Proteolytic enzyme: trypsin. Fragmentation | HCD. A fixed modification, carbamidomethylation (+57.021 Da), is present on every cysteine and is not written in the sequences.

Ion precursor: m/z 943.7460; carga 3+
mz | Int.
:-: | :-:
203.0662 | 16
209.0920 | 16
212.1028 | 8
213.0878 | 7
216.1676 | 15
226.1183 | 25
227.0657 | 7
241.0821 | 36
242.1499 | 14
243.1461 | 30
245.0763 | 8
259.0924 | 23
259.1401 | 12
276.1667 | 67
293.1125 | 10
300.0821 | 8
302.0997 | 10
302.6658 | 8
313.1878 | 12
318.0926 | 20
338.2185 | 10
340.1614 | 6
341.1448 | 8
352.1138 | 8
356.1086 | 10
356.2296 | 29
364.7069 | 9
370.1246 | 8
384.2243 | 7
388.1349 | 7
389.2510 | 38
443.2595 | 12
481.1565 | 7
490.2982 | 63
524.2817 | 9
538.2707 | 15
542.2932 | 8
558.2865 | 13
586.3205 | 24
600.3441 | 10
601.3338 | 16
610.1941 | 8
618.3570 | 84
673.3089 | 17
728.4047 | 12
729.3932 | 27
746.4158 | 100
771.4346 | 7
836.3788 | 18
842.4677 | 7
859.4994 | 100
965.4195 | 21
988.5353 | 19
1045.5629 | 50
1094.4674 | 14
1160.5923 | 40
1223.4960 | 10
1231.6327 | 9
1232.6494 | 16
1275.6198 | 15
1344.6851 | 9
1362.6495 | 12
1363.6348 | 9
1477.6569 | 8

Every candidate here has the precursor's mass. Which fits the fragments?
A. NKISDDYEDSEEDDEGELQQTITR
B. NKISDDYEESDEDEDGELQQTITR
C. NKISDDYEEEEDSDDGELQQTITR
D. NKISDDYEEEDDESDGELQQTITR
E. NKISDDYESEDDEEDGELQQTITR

Choose C, NKISDDYEEEEDSDDGELQQTITR. Totals of matched b and y ions: 15 for A, 17 for B, 20 for C, 18 for D and 16 for E.

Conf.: firm, 99%
Matched peaks: 746.4158 y6, 859.4994 y7, 618.3570 y5, 276.1667 y2, 490.2982 y4, 1045.5629 y9, 1160.5923 y10, 389.2510 y3, 241.0821 internal EE-H2O, 243.1461 b2, 356.2296 b3, 729.3932 y6-NH3, 226.1183 b2-NH3, 259.0924 internal EE, 965.4195 b8, 318.0926 internal SDD, 988.5353 y8, 836.3788 b7, 673.3089 b6, 203.0662 internal SD, 601.3338 y5-NH3, 1275.6198 y11, 1094.4674 b9, 242.1499 internal LQ, 558.2865 b5, 259.1401 y2-NH3, 443.2595 b4, 1362.6495 y12, 728.4047 y6-H2O, 600.3441 y5-H2O, 302.0997 internal DGE, 293.1125 internal YE, 1223.4960 b10, 338.2185 b3-H2O, 364.7069 y6-H2O++, 370.1246 internal EEE-H2O, 300.0821 internal SDD-H2O, 245.0763 internal ED, 842.4677 y7-NH3, 388.1349 internal EEE, 227.0657 internal ED-H2O, 481.1565 internal SDDY